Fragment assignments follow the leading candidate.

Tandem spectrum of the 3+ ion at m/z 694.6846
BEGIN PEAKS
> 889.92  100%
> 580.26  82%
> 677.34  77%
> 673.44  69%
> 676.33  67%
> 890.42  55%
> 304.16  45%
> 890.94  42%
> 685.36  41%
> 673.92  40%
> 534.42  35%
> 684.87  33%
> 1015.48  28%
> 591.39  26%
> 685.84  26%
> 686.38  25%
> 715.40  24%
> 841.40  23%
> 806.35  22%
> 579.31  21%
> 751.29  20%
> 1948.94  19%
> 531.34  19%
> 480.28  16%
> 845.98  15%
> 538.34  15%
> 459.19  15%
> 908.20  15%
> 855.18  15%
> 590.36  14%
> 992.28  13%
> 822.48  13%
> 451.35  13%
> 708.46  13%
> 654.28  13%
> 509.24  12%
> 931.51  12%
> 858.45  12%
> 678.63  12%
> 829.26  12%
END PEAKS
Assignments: 304.16 [y2]; 841.40 [y7]; 534.42 [y9++]; 654.28 [b3]; 1015.48 [b6]; 889.92 [b13++]
Likeliest peptide: [iTRAQ8plex]-AYN[Deamidated]M[Oxidation]VDIIHSVVDER (prob. 0.45) or other (prob. 0.55)
Neutral mass: 2081.032 Da

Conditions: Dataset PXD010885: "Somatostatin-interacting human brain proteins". Sample from Homo sapiens. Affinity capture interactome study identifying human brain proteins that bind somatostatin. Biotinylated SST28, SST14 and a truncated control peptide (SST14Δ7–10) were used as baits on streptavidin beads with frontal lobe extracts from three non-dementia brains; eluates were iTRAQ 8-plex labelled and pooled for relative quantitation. Peptides were generated by digestion with trypsin. Instrument used: Orbitrap Fusion ETD. Fragmentation used: CID. Fragment m/z values are accurate only to about 0.5.